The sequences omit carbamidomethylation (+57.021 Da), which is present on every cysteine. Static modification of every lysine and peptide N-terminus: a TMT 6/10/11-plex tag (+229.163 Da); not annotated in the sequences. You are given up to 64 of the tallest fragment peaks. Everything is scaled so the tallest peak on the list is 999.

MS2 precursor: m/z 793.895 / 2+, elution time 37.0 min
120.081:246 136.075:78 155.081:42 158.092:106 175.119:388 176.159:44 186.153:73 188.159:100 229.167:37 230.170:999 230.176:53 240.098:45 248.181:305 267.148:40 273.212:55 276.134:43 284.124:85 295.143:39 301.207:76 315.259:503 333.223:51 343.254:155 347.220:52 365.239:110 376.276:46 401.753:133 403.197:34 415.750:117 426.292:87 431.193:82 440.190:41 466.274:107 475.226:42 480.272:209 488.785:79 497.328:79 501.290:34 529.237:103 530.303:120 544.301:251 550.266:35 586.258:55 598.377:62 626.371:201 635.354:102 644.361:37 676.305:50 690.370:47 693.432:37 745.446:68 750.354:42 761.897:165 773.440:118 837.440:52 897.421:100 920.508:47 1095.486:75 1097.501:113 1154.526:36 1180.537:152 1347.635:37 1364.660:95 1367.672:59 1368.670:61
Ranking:
- IM(+15.99)AEFFQQGDR, 99%
Elemental formula: C67[13C]4H108N17[15N]O21S
Calculated monoisotopic mass: 1585.7762 Da
Cleavages seen: 6 of 10
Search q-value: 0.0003
Precursor neutral mass: 1585.775 Da
Marked peaks: y1 (175.119); y4 (475.226); y6 (750.354); y7 (897.421); y9 (1097.501); b1 (343.254); b4 (690.370); b5 (837.440); y1-NH3 (158.092); y5-NH3 (586.258); y10-CH4SO (1180.537); b2-CH4SO (426.292); b3-CH4SO (497.328); b4-CH4SO (626.371); b5-CH4SO (773.440); b6-CH4SO (920.508); a1 (315.259); p-CH4SO++ (761.897); F immonium (120.081); intact tag (230.170)

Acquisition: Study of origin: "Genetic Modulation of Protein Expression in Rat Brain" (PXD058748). The biological material was derived from Rattus norvegicus. The sample: material: whole brain. Proteins were digested with trypsin. Acquisition: HCD on Orbitrap Fusion.